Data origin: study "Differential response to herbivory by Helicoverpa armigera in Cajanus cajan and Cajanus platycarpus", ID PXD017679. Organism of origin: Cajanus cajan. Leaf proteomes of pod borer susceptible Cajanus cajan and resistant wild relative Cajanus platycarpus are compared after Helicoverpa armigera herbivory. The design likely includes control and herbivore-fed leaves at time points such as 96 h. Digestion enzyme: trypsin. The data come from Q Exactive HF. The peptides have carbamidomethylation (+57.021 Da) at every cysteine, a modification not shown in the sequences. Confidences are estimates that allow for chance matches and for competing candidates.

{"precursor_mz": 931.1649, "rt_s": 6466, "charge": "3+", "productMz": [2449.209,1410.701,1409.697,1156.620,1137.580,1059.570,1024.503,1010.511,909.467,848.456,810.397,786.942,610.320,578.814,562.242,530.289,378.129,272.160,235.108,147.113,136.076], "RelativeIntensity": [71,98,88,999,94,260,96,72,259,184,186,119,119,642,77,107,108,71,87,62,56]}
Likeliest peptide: DFDALSKDFVTLGLLPPTADKEAVTK [low, 60%]
Observed mass: 2790.473 Da
Matched peaks:
ion	m/z
y1 +K	147.113
y10	1059.570
y10²⁺	530.289
y11 +P	1156.620
y11²⁺	578.814
b3 +DFD	378.129
b13	1409.697
a2	235.108
ALS internal	272.160
PPTADK internal	610.320
b13 13C	1410.701